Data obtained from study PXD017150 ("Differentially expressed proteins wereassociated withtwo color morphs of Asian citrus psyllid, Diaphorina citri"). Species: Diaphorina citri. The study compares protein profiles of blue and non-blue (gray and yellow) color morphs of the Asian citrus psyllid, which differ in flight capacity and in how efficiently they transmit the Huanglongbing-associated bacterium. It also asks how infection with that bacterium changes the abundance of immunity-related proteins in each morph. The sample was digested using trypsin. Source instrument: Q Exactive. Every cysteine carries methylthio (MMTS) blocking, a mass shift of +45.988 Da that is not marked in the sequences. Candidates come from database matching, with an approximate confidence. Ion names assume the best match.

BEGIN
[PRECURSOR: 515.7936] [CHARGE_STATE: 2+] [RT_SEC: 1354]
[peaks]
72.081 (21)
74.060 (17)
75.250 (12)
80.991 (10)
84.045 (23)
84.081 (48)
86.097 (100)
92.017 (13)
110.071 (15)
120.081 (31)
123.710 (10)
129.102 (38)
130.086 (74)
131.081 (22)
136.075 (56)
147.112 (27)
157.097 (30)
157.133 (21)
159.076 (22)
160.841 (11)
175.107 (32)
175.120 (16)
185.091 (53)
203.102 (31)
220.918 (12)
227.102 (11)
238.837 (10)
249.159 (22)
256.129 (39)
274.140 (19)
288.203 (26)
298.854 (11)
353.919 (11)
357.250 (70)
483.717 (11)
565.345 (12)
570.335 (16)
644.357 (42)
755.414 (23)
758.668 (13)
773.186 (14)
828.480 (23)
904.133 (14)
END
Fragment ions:
a1: 74.060
imm E-H2O: 84.045
imm K-NH3: 84.081
imm L/I: 86.097
y1-H2O: 129.102
y1-NH3: 130.086
internal SA-CO: 131.081
y1: 147.112
internal SA: 159.076
a2: 175.107
b2-H2O: 185.091
b2: 203.102
internal EP: 227.102
b3-H2O: 256.129
b3: 274.140
y3: 357.250
y6: 644.357
y8: 828.480
Peptide call: TTAISAEPLK - confident
Modifications: none | Error: +2.0 ppm | Share of listed intensity explained: 61% | Bond coverage: 5 of 9 | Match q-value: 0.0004 | Source protein: PDZ and LIM domain protein Zasp-like (LOC103515161, A0A3Q0J5H7) | Taxon: Diaphorina citri | Observed mass: 1029.573 Da | Order taken from the database: S5-E7, P8-L9